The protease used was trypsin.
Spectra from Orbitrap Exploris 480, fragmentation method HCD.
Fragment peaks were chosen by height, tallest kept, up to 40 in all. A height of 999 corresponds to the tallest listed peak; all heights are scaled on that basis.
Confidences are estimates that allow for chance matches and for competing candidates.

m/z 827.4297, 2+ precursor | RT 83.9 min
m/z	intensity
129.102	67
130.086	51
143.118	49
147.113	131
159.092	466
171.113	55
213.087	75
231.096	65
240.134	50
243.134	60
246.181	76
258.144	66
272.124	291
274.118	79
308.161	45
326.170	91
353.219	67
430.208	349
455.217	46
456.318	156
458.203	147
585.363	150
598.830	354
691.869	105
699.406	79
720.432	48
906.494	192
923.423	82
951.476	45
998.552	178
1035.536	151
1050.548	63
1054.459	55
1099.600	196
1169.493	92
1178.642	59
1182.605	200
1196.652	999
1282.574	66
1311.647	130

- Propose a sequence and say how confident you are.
  VGDWPTGLENPELVK, probability 0.99

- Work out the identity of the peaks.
  y1	147.113
y2	246.181
y5	585.363
y6	699.406
y9	998.552
y10	1099.600
y11	1196.652
y11^2	598.830
y12^2	691.869
b3	272.124
b4	458.203
y1-NH3	130.086
y11-H2O	1178.642
a2	129.102
a4	430.208
internal-GL-CO	143.118
internal-GL	171.113
internal-LE	243.134
immonium W	159.092
Probable second peptide in the scan: ETIEFEGETYPLVK (2+, m/z 827.91): b2 231.096, y4 456.318, y6 720.432, y8 906.494, y9 1035.536, y10 1182.605, y11 1311.647